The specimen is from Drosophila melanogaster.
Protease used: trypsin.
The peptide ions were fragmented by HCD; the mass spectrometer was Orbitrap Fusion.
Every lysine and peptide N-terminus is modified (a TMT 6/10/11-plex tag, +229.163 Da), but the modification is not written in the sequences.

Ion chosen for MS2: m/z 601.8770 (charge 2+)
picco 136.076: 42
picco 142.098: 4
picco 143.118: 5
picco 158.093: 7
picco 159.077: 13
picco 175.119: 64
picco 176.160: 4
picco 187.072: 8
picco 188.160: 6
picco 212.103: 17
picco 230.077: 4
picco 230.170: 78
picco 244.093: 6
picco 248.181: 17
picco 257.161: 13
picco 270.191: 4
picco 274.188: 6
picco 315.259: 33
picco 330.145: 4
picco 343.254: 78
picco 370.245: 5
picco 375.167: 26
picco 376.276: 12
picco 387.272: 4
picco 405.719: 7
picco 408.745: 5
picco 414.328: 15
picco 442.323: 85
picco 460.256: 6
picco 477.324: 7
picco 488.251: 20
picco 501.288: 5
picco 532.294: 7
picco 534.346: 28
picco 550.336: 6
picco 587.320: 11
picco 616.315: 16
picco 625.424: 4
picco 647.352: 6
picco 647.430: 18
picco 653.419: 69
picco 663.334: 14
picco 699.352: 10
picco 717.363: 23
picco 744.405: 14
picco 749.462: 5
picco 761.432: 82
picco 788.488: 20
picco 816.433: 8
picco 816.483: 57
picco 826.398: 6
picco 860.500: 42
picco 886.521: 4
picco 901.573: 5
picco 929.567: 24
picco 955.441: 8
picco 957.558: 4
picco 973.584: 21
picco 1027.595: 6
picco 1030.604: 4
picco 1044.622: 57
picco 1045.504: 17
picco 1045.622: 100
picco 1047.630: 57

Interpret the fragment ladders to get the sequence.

Given a precursor m/z of 601.8770 and a charge of 2+, the neutral mass equals 1201.739 Da.

y-ion series, C-terminus onward, starting at 19.018 (water plus a proton):
y1 175.119: +156.101 = R
y2 274.188: +99.069 = V
y3 387.272: +113.084 = L/I
y4 550.336: +163.064 = Y
y6 761.432: +211.096 = tentatively N + P, order unknown
y7 860.500: +99.068 = V
The whole peptide (MH+) lies 342.25 above the last y ion, matching L/I with the terminal +229.16

b ladder from the N-terminus, baseline proton = 1.007:
b1 343.254: +342.247 = L/I with the terminal +229.16
b2 442.323: +99.069 = V
b4 653.419: +211.096 = tentatively N + P, order unknown
b5 816.483: +163.064 = Y
b6 929.567: +113.084 = L/I
How far from the last b ion to MH+ minus water? 255.17 = tentatively R + V, order unknown

Partial sequence: LV<211.096>YLVR. Mass does not tell L from I, so L stands for either.

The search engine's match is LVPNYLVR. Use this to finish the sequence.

211.096 = PN (calculated 211.096)
Whole peptide: calculated 1201.739 Da, measured 1201.739.

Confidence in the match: secure
Fragment annotation:
* 175.119 = y1
* 274.188 = y2
* 387.272 = y3
* 550.336 = y4
* 761.432 = y6
* 860.500 = y7
* 343.254 = b1
* 442.323 = b2
* 653.419 = b4
* 816.483 = b5
* 929.567 = b6
* 158.093 = y1-NH3
* 257.161 = y2-NH3
* 370.245 = y3-NH3
* 647.352 = y5-NH3
* 744.405 = y6-NH3
* 315.259 = a1
* 414.328 = a2
* 625.424 = a4
* 788.488 = a5
* 901.573 = a6
* 212.103 = int. PN
* 375.167 = int. PNY
* 488.251 = int. PNYL
* 587.320 = int. PNYLV
* 136.076 = imm(Y)
* 230.170 = whole tag